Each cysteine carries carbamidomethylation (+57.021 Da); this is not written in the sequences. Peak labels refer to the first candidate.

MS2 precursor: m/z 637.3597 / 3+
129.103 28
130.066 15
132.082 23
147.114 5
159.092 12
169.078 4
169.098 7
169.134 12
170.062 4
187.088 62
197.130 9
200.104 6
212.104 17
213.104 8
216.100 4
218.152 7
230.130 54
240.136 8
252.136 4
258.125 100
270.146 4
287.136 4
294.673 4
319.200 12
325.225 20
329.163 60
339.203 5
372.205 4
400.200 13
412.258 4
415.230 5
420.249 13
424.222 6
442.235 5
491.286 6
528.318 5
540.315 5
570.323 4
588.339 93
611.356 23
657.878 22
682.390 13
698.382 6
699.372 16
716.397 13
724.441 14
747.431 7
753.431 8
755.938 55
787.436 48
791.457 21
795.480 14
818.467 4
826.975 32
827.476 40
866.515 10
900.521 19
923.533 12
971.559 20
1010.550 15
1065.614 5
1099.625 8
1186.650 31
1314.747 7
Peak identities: y1 at 147.114; y2 at 218.152; y3 at 319.200; y4 at 420.249; y5 at 491.286; y6 at 588.339; y6²⁺ at 294.673; y7 at 716.397; y8 at 787.436; y9 at 900.521; y10 at 971.559; y11 at 1099.625; y12 at 1186.650; y13 at 1314.747; y13²⁺ at 657.878; y15²⁺ at 755.938; y16²⁺ at 791.457; y17²⁺ at 826.975; b2 at 258.125; b3 at 329.163; b4 at 400.200; b10 at 1010.550; y1-H2O at 129.103; y6-H2O at 570.323; y7-H2O at 698.382; y7-NH3 at 699.372; y15-NH3²⁺ at 747.431; y17-NH3²⁺ at 818.467; a2 at 230.130; a4 at 372.205; int. AP at 169.098; int. PV-CO at 169.134; int. PV at 197.130; int. QA at 200.104; int. SQ at 216.100; int. AAP at 240.136; int. PAT-H2O at 252.136; int. PAT at 270.146; int. SQA at 287.136; int. PVK at 325.225; int. AAPV at 339.203; int. PVKS at 412.258; int. KSQA at 415.230; int. PATTA at 442.235; int. PVKSQ at 540.315; int. PVKSQA at 611.356; W immonium at 159.092; y17²⁺ iso1 at 827.476
Proposed peptide: AWAAPVKSQAIAQPATTAK 0.99
Chemical formula: C86H140N24O25 | Calculated mass: 1909.0421 Da | Mass error: +7.9 ppm | Bond coverage: 16 of 18 | From protein: Alpha-ketoglutarate-dependent dioxygenase alkB homolog 3 (ALKBH3, Q96Q83) | Protein positions: 13-31 | Observed mass: 1909.057 Da

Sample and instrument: The sample comes from Homo sapiens. Fragmentation method: HCD.